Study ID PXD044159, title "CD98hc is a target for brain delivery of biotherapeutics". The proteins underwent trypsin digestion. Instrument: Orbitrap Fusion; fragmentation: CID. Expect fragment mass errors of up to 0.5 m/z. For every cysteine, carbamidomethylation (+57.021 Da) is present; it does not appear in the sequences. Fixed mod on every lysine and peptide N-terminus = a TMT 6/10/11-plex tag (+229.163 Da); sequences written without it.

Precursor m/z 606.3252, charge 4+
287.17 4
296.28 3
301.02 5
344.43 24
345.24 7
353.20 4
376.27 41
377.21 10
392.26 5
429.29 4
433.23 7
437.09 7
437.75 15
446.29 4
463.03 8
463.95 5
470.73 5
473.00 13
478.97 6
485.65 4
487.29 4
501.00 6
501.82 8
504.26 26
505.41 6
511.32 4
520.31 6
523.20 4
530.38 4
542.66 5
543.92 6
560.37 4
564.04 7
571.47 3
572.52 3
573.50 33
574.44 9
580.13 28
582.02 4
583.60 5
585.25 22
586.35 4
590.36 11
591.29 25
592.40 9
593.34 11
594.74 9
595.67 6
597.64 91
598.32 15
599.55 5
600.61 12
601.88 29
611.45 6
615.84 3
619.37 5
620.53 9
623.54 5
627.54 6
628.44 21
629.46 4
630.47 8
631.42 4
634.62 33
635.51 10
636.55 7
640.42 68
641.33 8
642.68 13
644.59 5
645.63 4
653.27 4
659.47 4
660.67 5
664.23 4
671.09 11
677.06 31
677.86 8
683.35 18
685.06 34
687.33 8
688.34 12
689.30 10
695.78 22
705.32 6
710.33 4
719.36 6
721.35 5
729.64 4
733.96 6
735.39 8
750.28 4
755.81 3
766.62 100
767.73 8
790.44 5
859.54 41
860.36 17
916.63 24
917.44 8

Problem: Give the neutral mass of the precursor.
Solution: Multiplying (m/z − 1.00728) by 4 gives a neutral mass of 2421.272 Da.

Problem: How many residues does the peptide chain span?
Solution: Residue count: 17.

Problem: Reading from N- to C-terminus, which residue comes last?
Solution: Residue: lysine (K).

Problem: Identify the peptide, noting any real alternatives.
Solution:
1. AVTELGRPDAEYWNSQK - 99%

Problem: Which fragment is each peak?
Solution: 376.27 is y1, 504.26 is y2, 591.29 is y3, 705.32 is y4, 630.47 is b4, 585.25 is b9^2+, 620.53 is b10^2+, 685.06 is b11^2+, 766.62 is b12^2+, 859.54 is b13^2+, 916.63 is b14^2+, 688.34 is y4-17, 601.88 is p-18^4+, 377.21 is y1 iso1, 505.41 is y2 iso1, 592.40 is y3 iso1, 631.42 is b4 iso1

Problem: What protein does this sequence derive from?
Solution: HLA class II histocompatibility antigen, DRB1 beta chain (HLA-DRB1, P01911), residues 78 to 94 (shared; other genes: 2).

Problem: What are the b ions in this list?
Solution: b4, b9, b10, b11, b12, b13 and b14.

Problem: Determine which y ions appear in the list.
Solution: y1, y2, y3 and y4.